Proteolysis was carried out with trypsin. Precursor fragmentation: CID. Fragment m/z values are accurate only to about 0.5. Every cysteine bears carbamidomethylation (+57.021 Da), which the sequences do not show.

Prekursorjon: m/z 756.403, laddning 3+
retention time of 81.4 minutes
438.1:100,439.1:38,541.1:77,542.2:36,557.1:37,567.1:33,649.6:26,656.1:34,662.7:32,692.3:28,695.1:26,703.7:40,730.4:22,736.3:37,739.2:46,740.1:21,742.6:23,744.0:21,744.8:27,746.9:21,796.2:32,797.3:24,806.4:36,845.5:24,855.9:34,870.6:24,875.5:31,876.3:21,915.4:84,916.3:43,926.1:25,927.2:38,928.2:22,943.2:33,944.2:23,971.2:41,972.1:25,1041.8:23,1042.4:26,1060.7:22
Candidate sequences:
#1 ALDSGIVAQAALDVFTQEPPPK, almost certain
Chemical formula: C102H163N25O33 | Monoisotopic mass: 2266.1845 Da | Explained intensity: 50% | Precursor neutral mass: 2266.187 Da | Residues whose order the peaks leave open: A1-L2, D3-I6, A8-D13
Peak annotations:
- 438.1: y4
- 439.1: y4 isotope
- 557.1: b6
- 567.1: y5
- 656.1: b7
- 662.7: b14++
- 695.1: y6
- 736.3: b15++
- 796.2: y7
- 806.4: y15++
- 855.9: y16++
- 915.4: b18++
- 926.1: b10 or y8-NH3
- 943.2: y8
- 944.2: y8 isotope
- 1041.8: y20++
- 1042.4: y9
- 1060.7: b21++